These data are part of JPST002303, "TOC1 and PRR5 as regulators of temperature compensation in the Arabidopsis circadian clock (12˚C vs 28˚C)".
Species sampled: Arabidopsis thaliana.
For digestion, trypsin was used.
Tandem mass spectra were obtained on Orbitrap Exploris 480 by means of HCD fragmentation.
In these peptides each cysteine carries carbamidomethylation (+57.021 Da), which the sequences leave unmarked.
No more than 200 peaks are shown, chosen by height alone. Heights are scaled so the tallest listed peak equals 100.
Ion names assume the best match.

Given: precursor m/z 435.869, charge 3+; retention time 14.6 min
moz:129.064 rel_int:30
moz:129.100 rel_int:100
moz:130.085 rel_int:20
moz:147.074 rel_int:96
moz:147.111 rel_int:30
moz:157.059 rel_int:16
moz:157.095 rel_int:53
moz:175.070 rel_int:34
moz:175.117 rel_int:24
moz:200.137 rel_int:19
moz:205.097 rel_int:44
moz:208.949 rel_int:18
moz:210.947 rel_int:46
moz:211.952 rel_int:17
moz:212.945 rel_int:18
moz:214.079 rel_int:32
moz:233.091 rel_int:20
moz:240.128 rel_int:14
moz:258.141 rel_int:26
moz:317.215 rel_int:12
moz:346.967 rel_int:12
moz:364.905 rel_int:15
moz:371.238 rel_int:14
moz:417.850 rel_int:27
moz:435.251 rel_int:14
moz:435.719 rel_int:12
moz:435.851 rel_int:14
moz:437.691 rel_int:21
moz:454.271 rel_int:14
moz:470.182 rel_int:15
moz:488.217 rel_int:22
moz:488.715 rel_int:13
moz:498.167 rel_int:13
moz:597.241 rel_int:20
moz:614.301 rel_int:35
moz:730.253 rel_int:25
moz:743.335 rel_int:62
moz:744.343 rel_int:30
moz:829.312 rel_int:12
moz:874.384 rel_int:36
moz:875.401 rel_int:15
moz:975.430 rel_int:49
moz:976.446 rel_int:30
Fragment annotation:
129.100  y1-H2O
130.085  y1-NH3
147.074  a2
147.111  y1
157.059  b2-H2O
175.070  b2
214.079  b3-H2O
258.141  int GVT
317.215  y3
437.691  y7(2+)
454.271  y4
488.217  y8(2+)
488.715  y8(2+) 13C
614.301  y5
743.335  y6
744.343  y6 13C
874.384  y7
975.430  y8
Ranking:
1. SSGVTMECHAVK, confident, 99%
Chemical formula: C52H88N16O19S2
Theoretical neutral mass: 1304.5853 Da
Bond coverage: 8 of 11
Stretches of unproven order: G3-V4, A10-V11